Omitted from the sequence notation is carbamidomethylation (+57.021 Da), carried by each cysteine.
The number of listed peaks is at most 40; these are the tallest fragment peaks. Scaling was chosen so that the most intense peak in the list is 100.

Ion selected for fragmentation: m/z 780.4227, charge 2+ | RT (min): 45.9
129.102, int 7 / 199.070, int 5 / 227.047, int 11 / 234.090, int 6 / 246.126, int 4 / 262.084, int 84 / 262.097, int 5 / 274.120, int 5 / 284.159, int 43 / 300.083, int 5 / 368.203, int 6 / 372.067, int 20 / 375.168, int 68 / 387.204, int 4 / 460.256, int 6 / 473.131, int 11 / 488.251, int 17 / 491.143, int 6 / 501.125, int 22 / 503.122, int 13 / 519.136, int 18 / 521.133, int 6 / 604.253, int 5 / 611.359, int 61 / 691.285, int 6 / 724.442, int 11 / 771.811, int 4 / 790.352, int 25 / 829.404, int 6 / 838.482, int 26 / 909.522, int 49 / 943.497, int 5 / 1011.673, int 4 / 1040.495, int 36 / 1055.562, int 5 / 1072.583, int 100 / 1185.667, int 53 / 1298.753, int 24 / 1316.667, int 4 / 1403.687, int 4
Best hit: TCIIYANLPNRPK, near certain, 99%
Modifications: only the fixed ones | Molecular formula: C69H114N20O19S | Calculated mass: 1558.8290 Da | Bond coverage: 8 of 12 | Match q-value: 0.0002 | From protein: Nucleoporin NUP116/NSP116 (NUP116, Q02630) | Location: 1030-1042 | Species: Saccharomyces cerevisiae | Stretches of unproven order: T1-C2, P9-R11, P12-K13
Assigned peaks: y5 at 611.359; y6 +L at 724.442; y7 +N at 838.482; y8 +A at 909.522; y9 +Y at 1072.583; y10 +I at 1185.667; y11 +I at 1298.753; b2 +TC at 262.084; b3 +I at 375.168; b4 +I at 488.251; b11 at 1316.667; y1-H2O at 129.102; y9-NH3 at 1055.562; a2 at 234.090; a4 at 460.256; internal CI-CO at 246.126; internal CI at 274.120; internal PNR at 368.203; internal CII at 387.204

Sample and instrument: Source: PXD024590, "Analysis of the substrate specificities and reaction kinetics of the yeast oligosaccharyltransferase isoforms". Sample origin: Saccharomyces cerevisiae. The sample: strain: BY4742 derivative; material: purified oligosaccharyltransferase complex; genotype: OST3 complex only (ost6 deletion, OST3 overexpression, OST4-1D4 tag); extract: tryptic peptides, EndoH deglycosylated. Proteins were digested with trypsin. Fragment spectra were generated by HCD and measured on Q Exactive.